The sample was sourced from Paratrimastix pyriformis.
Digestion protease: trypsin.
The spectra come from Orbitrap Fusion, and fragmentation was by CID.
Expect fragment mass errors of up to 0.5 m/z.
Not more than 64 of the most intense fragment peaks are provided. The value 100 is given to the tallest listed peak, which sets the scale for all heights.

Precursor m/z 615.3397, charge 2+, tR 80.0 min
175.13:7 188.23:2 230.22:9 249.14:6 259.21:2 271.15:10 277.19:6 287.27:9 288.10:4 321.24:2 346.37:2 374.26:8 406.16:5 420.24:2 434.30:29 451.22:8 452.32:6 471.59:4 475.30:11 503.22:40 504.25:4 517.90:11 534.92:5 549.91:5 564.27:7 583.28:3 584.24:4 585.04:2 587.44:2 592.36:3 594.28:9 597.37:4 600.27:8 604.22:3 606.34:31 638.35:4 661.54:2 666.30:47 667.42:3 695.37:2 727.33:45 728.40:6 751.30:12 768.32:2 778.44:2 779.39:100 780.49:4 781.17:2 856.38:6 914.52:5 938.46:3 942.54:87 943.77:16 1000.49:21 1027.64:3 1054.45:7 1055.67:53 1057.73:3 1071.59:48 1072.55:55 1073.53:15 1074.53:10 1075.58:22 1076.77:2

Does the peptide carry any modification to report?
Yes. Modification list: a TMT 6/10/11-plex tag on the N-terminus.

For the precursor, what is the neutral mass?
Taking the proton mass 1.00728 off the m/z and then multiplying by 2 gives 1228.665 Da.

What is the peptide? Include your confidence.
[TMT6plex]-GSEYIYLR (high)

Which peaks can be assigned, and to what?
175.13 y(1)
451.22 y(3)
564.27 y(4)
727.33 y(5)
856.38 y(6)
287.27 b(1)
374.26 b(2)
503.22 b(3)
666.30 b(4)
779.39 b(5)
942.54 b(6)
1055.67 b(7)
271.15 y(2)-17
434.30 y(3)-17
259.21 a(1)
346.37 a(2)
475.30 a(3)
638.35 a(4)
914.52 a(6)
606.34 precursor-18^2
504.25 b(3) 13C
667.42 b(4) 13C
728.40 y(5) 13C
780.49 b(5) 13C

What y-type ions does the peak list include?
y1, y3, y4, y5 and y6.

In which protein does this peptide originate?
Molybdenum cofactor sulfurase (PAPYR_3385, A0ABQ8US68), residues 192 to 199.